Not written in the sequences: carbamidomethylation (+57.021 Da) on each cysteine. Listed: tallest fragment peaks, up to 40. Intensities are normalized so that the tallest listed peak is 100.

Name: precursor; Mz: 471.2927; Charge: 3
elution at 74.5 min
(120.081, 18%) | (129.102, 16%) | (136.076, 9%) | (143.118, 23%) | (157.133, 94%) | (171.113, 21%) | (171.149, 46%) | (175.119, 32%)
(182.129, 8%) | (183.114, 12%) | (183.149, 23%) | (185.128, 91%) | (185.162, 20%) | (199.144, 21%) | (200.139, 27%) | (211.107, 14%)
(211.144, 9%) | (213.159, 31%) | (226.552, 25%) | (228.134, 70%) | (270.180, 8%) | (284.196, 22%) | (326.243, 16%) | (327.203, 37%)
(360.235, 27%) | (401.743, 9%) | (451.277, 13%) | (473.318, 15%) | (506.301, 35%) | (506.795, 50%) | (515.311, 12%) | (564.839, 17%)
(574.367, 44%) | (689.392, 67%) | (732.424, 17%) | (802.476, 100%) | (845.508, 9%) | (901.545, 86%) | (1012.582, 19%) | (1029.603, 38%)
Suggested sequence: LAVVQVLDTIGKR
Reliability: 99%
Calculated monoisotopic mass: 1410.8558 Da | Share of listed intensity explained: 83% | Cleavages seen: 10 of 12 | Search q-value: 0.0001 | Protein match: HEAT repeat-containing protein (Ferpe_1712, H9UE25) | Residues: 1086-1098 | Protein's organism: Fervidobacterium pennivorans | Neutral mass: 1410.856 Da
Annotated peaks:
y1 +R: 175.119
y3 +GK: 360.235
y4 +I: 473.318
y5 +T: 574.367
y6 +D: 689.392
y7 +L: 802.476
y7^2: 401.743
y8 +V: 901.545
y8^2: 451.277
y9 +Q: 1029.603
y10^2 +V: 564.839
b2 +LA: 185.128
b3 +V: 284.196
y9-17: 1012.582
y9-18^2: 506.301
y9-17^2: 506.795
a2: 157.133
internal AV-28: 143.118
internal AV: 171.113
internal VV-28: 171.149
internal VV: 199.144
internal VQ-28: 200.139
internal VL: 213.159
internal VQ: 228.134
internal AVV: 270.180
internal VVQ: 327.203

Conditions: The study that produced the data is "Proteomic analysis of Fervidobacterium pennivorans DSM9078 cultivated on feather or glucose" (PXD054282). The material is from Fervidobacterium pennivorans DSM 9078. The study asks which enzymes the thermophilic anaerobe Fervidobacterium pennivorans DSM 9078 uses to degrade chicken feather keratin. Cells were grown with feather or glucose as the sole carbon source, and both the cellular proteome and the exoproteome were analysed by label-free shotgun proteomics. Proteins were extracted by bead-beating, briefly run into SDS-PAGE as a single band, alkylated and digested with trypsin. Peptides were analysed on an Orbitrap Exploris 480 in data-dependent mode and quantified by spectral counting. Conditions of this sample: strain: DSM 9078; genome: CP003260. Proteins were digested with trypsin. Acquisition instrument: Orbitrap Exploris 480.